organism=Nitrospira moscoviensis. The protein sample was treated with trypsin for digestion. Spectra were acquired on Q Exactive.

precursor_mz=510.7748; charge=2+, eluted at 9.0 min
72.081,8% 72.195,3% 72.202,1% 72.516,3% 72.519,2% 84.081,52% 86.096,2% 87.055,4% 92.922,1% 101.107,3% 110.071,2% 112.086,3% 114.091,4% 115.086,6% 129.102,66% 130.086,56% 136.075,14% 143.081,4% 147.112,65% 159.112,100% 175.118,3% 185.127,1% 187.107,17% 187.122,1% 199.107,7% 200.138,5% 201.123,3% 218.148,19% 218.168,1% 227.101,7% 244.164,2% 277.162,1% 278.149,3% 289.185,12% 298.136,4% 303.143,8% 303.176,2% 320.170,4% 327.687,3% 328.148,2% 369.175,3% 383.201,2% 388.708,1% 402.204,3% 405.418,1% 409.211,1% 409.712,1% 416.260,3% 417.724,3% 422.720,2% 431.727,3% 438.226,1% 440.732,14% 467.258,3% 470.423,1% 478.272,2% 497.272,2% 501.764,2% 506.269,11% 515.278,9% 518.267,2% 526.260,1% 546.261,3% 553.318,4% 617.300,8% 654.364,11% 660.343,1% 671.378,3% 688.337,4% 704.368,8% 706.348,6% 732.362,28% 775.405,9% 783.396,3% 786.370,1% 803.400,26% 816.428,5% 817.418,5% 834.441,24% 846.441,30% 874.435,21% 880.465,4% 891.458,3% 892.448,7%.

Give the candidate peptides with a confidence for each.
SVYRPEAAK (very high, 99%)

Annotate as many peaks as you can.
immonium V at 72.08, immonium K-NH3 at 84.08, immonium K at 101.11, immonium R-NH3 at 112.09, y1-H2O at 129.10, y1-NH3 at 130.09, immonium Y at 136.08, y1 at 147.11, a2 at 159.11, b2 at 187.11, internal PE-CO at 199.11, y2-H2O at 200.14, y2-NH3 at 201.12, y2 at 218.15, internal PE at 227.10, y3 at 289.19, internal PEA at 298.14, internal YR at 320.17, internal RPE at 383.20, b7(2+) at 402.20, y7-NH3(2+) at 409.21, y7-NH3(2+)+i at 409.71, y7(2+) at 417.72, y8(2+) at 467.26, a4 at 478.27, y5-H2O at 497.27, parent-H2O(2+) at 501.76, b4 at 506.27, y5 at 515.28, internal YRPE at 546.26, y6 at 671.38, a6 at 704.37, b6 at 732.36, a7 at 775.41, b7-NH3 at 786.37, b7 at 803.40, y7-H2O at 816.43, y7-NH3 at 817.42, y7 at 834.44, a8 at 846.44, b8 at 874.44
Another precursor seems to contribute: AAPETHLQR, charge 2, m/z 511.77; its peaks: b2 at 143.08, y1 at 175.12, y2 at 303.18, b4 at 369.18, y3 at 416.26, y4 at 553.32, y5 at 654.36